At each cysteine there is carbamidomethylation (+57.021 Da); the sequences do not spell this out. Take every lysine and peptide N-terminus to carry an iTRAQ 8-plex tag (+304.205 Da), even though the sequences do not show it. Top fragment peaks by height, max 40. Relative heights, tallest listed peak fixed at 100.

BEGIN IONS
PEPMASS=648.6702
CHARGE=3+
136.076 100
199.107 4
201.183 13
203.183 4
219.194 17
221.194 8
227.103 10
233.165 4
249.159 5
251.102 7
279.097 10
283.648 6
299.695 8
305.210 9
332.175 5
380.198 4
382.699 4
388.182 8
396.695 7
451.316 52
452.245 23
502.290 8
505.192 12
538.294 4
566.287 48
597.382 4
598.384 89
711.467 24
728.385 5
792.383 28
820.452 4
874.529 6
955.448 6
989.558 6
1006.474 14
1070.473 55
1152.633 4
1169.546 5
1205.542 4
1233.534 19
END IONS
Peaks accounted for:
y1 451.316
y2 598.384
y2^2 299.695
y3 711.467
y4 874.529
y5 989.558
b1 452.245
b2 566.287
b4 792.383
b5 955.448
b6 1070.473
b7 1233.534
b2-64 502.290
b4-64 728.385
b6-64 1006.474
a2 538.294
a7 1205.542
internal-PE-28 199.107
internal-PE 227.103
internal-YD-28 251.102
internal-YD 279.097
internal-PEYD 505.192
immonium Y 136.076
whole tag 305.210
Assignment: M[Oxidation]NPEYDYLFK
Estimated confidence: 99%
Mods: oxidation on M1; Theoretical neutral mass: 1942.9960 Da; Precursor mass error: -3.7 ppm; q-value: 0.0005; Source protein: Uncharacterized protein (Rab1a, B7G8A9); Location: 1-10; Observed mass: 1942.989 Da; Residues whose order the peaks leave open: P3-E4

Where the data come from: Sample from Phaeodactylum tricornutum. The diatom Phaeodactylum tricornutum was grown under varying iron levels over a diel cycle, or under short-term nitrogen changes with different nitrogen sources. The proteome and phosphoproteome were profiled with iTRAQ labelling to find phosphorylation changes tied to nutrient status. Sample conditions: material: cells. Protease for the digest: trypsin. MS instrument: LTQ Orbitrap Velos.